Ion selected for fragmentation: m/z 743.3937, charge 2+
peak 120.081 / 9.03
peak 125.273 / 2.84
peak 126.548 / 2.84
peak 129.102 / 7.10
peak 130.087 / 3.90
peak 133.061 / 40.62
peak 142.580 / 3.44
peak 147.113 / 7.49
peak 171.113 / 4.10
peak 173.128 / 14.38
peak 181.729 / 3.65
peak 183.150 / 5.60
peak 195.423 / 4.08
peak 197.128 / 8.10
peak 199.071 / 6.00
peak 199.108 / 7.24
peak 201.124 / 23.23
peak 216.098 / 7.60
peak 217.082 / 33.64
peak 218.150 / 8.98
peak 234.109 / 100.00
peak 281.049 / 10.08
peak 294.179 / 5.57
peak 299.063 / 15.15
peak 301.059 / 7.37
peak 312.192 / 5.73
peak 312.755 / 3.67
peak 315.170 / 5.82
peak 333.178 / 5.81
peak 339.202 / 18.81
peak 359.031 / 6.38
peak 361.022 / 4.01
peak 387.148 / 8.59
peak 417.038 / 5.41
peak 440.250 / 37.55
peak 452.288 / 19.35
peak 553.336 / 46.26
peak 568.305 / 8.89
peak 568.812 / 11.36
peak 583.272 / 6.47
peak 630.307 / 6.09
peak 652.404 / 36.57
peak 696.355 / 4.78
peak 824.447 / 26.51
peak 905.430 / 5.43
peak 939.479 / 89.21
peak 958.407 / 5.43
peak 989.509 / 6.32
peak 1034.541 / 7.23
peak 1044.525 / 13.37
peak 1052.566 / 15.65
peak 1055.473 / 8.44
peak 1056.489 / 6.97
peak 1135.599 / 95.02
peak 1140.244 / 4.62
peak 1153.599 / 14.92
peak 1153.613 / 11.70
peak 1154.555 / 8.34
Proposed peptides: {"TPIQIVGDDLTVTN": "very strong"}
Calculated mass: 1484.7722 Da; Mass error: +0.4 ppm; Intensity explained: 73%; Termini: one end was not made by the enzyme; Order taken from the database: T1-P2, G7-D8
Fragment matches: y2 at 234.109, b11-H2O at 1135.599, b9 at 939.479, b5 at 553.336, y1 at 133.061, b4 at 440.250, b6 at 652.404, y2-NH3 at 217.082, b8 at 824.447, int TV at 201.124, int PIQI at 452.288, int PIQ at 339.202, b10 at 1052.566, int TV-CO at 173.128, b11 at 1153.613, int VGDD at 387.148, y2-H2O at 216.098, b2 at 199.108, y3-H2O at 315.170, y3 at 333.178, b3 at 312.192, b3-H2O at 294.179, a2 at 171.113

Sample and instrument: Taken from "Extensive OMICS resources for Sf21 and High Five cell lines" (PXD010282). The study's record names Spodoptera frugiperda and Trichoplusia ni. Conditions of this sample: strain: High Five; material: cells; extract: tryptic peptides, high pH reversed-phase prefractionated; method: MaxQuant Andromeda peak list, HCD FTMS. Proteins were proteolysed with trypsin. The peak lists were processed by MaxQuant, which moves fragments of known charge to their 1+ m/z.